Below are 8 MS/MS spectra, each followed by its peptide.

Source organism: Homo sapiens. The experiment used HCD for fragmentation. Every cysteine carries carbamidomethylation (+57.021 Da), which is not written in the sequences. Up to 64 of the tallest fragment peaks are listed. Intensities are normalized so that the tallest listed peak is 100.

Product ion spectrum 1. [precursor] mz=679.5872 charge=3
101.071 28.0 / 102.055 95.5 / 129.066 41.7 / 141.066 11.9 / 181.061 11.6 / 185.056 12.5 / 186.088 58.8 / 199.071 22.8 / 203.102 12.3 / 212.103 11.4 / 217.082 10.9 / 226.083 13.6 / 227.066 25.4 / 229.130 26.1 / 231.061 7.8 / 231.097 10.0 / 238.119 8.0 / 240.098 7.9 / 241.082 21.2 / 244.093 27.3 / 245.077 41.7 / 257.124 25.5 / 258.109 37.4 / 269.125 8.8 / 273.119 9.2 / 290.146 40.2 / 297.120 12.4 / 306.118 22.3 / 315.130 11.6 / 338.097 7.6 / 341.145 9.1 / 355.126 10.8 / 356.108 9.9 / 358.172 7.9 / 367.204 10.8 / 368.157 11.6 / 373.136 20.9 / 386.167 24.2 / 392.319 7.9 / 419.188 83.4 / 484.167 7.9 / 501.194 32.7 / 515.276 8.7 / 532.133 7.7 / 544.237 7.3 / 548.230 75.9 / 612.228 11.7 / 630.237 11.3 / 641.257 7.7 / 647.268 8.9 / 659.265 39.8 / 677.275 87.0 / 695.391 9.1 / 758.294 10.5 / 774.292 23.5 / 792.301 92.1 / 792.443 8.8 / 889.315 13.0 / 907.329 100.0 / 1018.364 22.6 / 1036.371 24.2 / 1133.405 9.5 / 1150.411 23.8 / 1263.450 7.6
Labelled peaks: 290.146 = y2 | 419.188 = y3 | 548.230 = y4 | 677.275 = y5 | 792.301 = y6 | 907.329 = y7 | 1036.371 = y8 | 1150.411 = y9 | 129.066 = b2 | 186.088 = b3 | 257.124 = b4 | 386.167 = b5 | 501.194 = b6 | 630.237 = b7 | 758.294 = b8 | 273.119 = y2-NH3 | 659.265 = y5-H2O | 774.292 = y6-H2O | 889.315 = y7-H2O | 1018.364 = y8-H2O | 368.157 = b5-H2O | 612.228 = b7-H2O | 101.071 = a2 | 229.130 = a4 | 358.172 = a5 | 217.082 = int ED-CO | 226.083 = int EN-H2O | 227.066 = int ED-H2O | 231.061 = int DD | 240.098 = int EQ-H2O | 244.093 = int EN | 245.077 = int ED | 258.109 = int EQ | 315.130 = int GGAE | 355.126 = int DEQ-H2O | 373.136 = int DEQ | 544.237 = int EEER | 102.055 = imm(E)
Match: AGGAEDEQENEDDEEERD
Reliability: 99%
Runners-up: none in contention
Precursor error: +1.7 ppm
Explained intensity: 81%
Organism: Homo sapiens

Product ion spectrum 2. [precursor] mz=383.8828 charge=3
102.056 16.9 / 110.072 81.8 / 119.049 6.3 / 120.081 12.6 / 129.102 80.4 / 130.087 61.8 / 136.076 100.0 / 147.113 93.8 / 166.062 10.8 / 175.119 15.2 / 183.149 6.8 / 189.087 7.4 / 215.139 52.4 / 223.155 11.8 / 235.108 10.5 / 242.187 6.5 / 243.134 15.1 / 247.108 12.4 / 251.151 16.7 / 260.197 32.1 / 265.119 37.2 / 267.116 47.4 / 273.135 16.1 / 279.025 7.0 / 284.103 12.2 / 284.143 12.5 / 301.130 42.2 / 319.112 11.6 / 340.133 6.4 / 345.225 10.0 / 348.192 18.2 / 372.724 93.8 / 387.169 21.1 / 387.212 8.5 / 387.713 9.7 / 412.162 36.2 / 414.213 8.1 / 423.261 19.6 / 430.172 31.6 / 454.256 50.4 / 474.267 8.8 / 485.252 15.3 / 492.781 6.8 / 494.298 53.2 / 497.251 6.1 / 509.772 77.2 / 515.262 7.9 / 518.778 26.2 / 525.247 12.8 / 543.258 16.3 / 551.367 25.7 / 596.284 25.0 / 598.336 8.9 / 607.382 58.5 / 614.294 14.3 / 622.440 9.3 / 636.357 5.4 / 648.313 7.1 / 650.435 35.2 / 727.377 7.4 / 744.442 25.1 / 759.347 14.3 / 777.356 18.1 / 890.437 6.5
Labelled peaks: 147.113 = y1 | 260.197 = y2 | 423.261 = y3 | 494.298 = y4 | 607.382 = y5 | 744.442 = y6 | 372.724 = y6++ | 454.256 = y7++ | 518.778 = y8++ | 243.134 = b2 | 543.258 = b4 | 727.377 = b6 | 890.437 = b7 | 129.102 = y1-H2O | 130.087 = y1-NH3 | 242.187 = y2-H2O | 509.772 = y8-H2O++ | 525.247 = b4-H2O | 215.139 = a2 | 515.262 = a4 | 223.155 = int HI-CO | 235.108 = int AY | 251.151 = int HI | 273.135 = int YH-CO | 301.130 = int YH | 348.192 = int IAY | 412.162 = int EYH-H2O | 414.213 = int YHI | 430.172 = int EYH | 485.252 = int YHIA | 102.056 = imm(E) | 110.072 = imm(H) | 136.076 = imm(Y)
Match: LEYHIAYLK
Reliability: 99%
Runners-up: none in contention
Precursor error: +3.1 ppm
Explained intensity: 73%
Organism: Homo sapiens

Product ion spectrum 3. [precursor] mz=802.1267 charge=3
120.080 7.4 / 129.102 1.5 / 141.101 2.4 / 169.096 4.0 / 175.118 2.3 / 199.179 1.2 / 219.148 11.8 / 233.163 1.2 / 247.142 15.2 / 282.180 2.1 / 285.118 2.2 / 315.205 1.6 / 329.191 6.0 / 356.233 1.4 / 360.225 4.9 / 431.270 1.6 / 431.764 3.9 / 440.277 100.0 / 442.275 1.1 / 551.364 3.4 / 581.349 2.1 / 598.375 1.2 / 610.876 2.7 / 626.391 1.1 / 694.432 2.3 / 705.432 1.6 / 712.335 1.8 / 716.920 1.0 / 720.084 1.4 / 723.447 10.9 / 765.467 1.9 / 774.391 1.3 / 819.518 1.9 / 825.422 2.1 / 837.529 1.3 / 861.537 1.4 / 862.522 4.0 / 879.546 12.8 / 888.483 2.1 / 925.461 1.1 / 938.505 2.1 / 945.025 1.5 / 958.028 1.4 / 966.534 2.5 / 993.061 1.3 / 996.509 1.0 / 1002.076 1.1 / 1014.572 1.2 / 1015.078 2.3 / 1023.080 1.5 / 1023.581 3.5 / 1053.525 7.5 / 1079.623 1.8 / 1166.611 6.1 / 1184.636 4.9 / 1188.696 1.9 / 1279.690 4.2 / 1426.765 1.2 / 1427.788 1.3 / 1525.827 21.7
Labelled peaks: 175.118 = y1 | 329.191 = y3 | 598.375 = y5 | 356.233 = y6++ | 879.546 = y8 | 440.277 = y8++ | 610.876 = y11++ | 966.534 = y18++ | 1023.080 = y19++ | 1079.623 = y20++ | 720.084 = y20+++ | 247.142 = b2 | 360.225 = b3 | 1184.636 = b11 | 1525.827 = b14 | 581.349 = y5-NH3 | 694.432 = y6-NH3 | 765.467 = y7-NH3 | 862.522 = y8-NH3 | 431.764 = y8-NH3++ | 958.028 = y18-NH3++ | 1014.572 = y19-NH3++ | 219.148 = a2 | 141.101 = int PA-CO | 169.096 = int PA | 282.180 = int PAI | 551.364 = int PAILR | 120.080 = imm(F) | 1015.078 = y19-NH3++ isotope | 1023.581 = y19++ isotope
Match: VFIIGATNRPDIIDPAILRPGR
Reliability: 90%
Runners-up: none in contention
Precursor error: -7.0 ppm
Explained intensity: 78%
Organism: Homo sapiens

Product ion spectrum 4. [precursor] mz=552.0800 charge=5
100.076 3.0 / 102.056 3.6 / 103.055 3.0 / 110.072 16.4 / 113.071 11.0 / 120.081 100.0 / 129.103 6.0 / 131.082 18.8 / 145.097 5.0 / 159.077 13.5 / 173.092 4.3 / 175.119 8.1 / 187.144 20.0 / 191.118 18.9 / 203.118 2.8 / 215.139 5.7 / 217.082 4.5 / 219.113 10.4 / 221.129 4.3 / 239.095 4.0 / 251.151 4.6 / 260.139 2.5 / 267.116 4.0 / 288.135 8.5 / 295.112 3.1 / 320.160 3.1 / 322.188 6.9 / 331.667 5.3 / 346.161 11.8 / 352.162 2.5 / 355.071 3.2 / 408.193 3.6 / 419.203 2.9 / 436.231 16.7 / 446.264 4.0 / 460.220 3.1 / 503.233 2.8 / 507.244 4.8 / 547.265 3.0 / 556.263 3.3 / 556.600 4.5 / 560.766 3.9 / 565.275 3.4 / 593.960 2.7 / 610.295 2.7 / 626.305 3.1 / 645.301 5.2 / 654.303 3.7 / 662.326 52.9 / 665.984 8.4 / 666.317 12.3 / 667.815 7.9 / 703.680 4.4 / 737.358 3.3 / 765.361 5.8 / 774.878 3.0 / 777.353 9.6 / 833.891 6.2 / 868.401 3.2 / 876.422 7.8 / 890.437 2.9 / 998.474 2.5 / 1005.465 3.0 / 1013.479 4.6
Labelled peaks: 175.119 = y1 | 322.188 = y2 | 436.231 = y3 | 565.275 = y4 | 662.326 = y5 | 331.667 = y5++ | 777.353 = y6 | 876.422 = y7 | 1013.479 = y8 | 507.244 = y8++ | 765.361 = y12++ | 833.891 = y13++ | 556.263 = y13+++ | 890.437 = y14++ | 593.960 = y14+++ | 998.474 = y16++ | 665.984 = y16+++ | 703.680 = y17+++ | 737.358 = y18+++ | 419.203 = y3-NH3 | 547.265 = y4-H2O | 645.301 = y5-NH3 | 131.082 = int GT-CO | 145.097 = int AT-CO | 159.077 = int GT | 173.092 = int AT | 187.144 = int TL-CO | 191.118 = int FA-CO | 215.139 = int TL | 217.082 = int SE | 219.113 = int FA | 251.151 = int LH | 320.160 = int TFA | 352.162 = int HVD | 102.056 = imm(E) | 110.072 = imm(H) | 120.081 = imm(F) | 556.600 = y13+++ isotope | 666.317 = y16+++ isotope
Match: (ac)-KGTFATLSELHCDKLHVDPENFR
Reliability: 90%
Runners-up: none in contention
Precursor error: +9.0 ppm
Explained intensity: 79%
Organism: Homo sapiens

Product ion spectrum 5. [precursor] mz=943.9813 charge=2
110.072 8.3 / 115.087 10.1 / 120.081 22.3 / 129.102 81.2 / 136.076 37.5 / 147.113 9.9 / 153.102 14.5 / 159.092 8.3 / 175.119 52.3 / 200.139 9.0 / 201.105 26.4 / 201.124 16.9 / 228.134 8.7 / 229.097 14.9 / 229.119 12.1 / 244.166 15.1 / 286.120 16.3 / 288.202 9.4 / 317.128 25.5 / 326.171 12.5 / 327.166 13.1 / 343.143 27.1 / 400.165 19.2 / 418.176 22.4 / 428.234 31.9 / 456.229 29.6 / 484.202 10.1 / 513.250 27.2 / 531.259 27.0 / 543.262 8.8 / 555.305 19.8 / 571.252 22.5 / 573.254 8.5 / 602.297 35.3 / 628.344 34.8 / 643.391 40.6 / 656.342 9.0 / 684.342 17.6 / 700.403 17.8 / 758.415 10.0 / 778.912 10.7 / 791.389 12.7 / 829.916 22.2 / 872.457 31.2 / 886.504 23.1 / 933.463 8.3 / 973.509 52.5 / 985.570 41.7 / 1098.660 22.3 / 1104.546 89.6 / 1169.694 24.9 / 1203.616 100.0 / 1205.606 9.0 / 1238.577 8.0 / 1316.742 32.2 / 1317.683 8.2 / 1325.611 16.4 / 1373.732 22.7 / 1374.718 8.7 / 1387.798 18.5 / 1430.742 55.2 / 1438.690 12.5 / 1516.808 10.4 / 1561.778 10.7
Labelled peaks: 175.119 = y1 | 288.202 = y2 | 643.391 = y6 | 758.415 = y7 | 872.457 = y8 | 973.509 = y9 | 1104.546 = y10 | 1203.616 = y11 | 1373.732 = y13 | 1430.742 = y14 | 1561.778 = y15 | 829.916 = y16++ | 229.119 = b2 | 326.171 = b3 | 571.252 = b6 | 684.342 = b7 | 201.124 = a2 | 543.262 = a6 | 656.342 = a7 | 228.134 = int GGI | 286.120 = int PMG | 343.143 = int PMGG | 456.229 = int PMGGI
Match: LDPMGGIVMTNDGNAILR
Reliability: 99%
Runners-up: none in contention
Precursor error: +4.8 ppm
Explained intensity: 45%
Organism: Homo sapiens

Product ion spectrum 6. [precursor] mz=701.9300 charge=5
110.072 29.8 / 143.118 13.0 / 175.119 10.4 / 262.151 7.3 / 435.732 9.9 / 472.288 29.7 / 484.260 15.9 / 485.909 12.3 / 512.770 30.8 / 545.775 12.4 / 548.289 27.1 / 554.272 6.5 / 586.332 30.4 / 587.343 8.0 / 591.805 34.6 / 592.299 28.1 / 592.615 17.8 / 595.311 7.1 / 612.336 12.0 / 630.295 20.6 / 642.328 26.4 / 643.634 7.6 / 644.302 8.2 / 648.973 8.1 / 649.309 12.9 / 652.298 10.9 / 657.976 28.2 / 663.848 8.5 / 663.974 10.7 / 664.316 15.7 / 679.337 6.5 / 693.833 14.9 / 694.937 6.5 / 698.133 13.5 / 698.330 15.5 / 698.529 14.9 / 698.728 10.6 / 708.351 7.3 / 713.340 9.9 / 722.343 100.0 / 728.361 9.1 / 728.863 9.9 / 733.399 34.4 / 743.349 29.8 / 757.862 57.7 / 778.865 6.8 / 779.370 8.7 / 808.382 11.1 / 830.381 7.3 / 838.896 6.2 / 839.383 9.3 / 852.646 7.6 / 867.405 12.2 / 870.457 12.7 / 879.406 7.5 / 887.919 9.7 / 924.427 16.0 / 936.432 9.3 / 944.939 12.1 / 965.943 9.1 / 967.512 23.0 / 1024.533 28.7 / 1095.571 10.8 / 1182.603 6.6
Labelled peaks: 175.119 = y1 | 262.151 = y2 | 472.288 = y4 | 586.332 = y5 | 733.399 = y6 | 870.457 = y7 | 435.732 = y7++ | 967.512 = y8 | 484.260 = y8++ | 1024.533 = y9 | 512.770 = y9++ | 1095.571 = y10 | 548.289 = y10++ | 1182.603 = y11 | 591.805 = y11++ | 642.328 = y12++ | 722.343 = y13++ | 713.340 = y13-H2O++ | 698.330 = prec-H2O^5 | 698.529 = prec-NH3^5 | 110.072 = imm(H) | 698.728 = prec-NH3^5 isotope
Match: (carb)-LTEGLHGFHVHEFGDNTAGCTSAGPHFNPLSR
Reliability: 90%
Runners-up: none in contention
Precursor error: +3.4 ppm
Explained intensity: 49%
Organism: Homo sapiens

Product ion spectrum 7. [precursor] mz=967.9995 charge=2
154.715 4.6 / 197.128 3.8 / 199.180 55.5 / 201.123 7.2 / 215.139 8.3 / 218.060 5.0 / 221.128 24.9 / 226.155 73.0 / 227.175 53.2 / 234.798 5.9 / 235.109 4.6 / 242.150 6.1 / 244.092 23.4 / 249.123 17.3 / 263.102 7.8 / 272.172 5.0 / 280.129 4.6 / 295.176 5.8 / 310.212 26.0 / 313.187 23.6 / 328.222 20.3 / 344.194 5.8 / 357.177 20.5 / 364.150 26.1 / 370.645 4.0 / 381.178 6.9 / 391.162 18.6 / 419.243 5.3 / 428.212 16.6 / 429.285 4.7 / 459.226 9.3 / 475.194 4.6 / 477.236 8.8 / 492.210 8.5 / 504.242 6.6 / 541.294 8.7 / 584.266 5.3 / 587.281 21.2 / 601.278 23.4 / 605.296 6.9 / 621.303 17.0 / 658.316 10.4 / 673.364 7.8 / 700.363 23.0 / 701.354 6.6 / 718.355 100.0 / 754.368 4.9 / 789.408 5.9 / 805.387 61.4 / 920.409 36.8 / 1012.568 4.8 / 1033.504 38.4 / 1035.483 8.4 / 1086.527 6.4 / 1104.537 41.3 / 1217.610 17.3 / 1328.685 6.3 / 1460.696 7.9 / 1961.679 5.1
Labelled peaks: 621.303 = y6 | 718.355 = y7 | 805.387 = y8 | 920.409 = y9 | 1033.504 = y10 | 1104.537 = y11 | 1217.610 = y12 | 1460.696 = y14 | 227.175 = b2 | 328.222 = b3 | 201.123 = y2-H2O | 475.194 = y5-H2O | 1086.527 = y11-H2O | 310.212 = b3-H2O | 700.363 = b6-H2O | 701.354 = b6-NH3 | 199.180 = a2 | 197.128 = int LT-H2O | 215.139 = int LT | 218.060 = int GC | 221.128 = int TF-CO | 226.155 = int PK | 235.109 = int FD-CO | 242.150 = int QL | 244.092 = int DQ | 249.123 = int TF | 263.102 = int FD | 313.187 = int QLA | 357.177 = int DQL | 364.150 = int TFD | 391.162 = int FDQ | 428.212 = int DQLA | 477.236 = int LTFD | 492.210 = int TFDQ | 504.242 = int FDQL | 601.278 = int PKGCGT
Match: ILTFDQLALDSPKGCGTV
Reliability: 99%
Runners-up: none in contention
Precursor error: +1.3 ppm
Explained intensity: 84%
Organism: Homo sapiens

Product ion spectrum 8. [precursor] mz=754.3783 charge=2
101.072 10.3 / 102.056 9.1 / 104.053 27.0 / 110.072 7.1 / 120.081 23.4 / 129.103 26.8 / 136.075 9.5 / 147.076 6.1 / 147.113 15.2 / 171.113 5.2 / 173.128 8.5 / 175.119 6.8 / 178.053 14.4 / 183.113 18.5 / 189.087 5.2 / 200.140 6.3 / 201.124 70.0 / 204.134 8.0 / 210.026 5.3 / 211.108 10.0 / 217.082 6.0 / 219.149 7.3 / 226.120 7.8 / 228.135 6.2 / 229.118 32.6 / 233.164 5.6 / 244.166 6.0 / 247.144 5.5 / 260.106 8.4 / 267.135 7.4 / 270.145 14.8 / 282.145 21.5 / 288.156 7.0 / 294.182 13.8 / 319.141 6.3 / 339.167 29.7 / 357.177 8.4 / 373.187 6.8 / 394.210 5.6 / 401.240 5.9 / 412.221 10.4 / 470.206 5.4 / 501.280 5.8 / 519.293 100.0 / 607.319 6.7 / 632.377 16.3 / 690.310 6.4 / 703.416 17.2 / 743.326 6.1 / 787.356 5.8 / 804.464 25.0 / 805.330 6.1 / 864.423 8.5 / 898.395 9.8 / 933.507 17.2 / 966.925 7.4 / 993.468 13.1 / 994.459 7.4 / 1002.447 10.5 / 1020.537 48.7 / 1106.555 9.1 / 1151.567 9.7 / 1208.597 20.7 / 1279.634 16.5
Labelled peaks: 147.113 = y1 | 294.182 = y2 | 519.293 = y5 | 632.377 = y6 | 703.416 = y7 | 804.464 = y8 | 933.507 = y9 | 1020.537 = y10 | 1151.567 = y11 | 1208.597 = y12 | 1279.634 = y13 | 229.118 = b2 | 357.177 = b4 | 129.103 = y1-H2O | 211.108 = b2-H2O | 282.145 = b3-H2O | 339.167 = b4-H2O | 470.206 = b5-H2O | 102.056 = a1 | 201.124 = a2 | 171.113 = int VA | 189.087 = int SE-CO | 217.082 = int SE | 226.120 = int PGA | 228.135 = int VAG | 260.106 = int AGM | 373.187 = int PGAF | 104.053 = imm(M) | 120.081 = imm(F)
Match: Q(deam)VAGMSETALPGAFK
Reliability: 99%
Runners-up: none in contention
Precursor error: +2.1 ppm
Explained intensity: 68%
Organism: Homo sapiens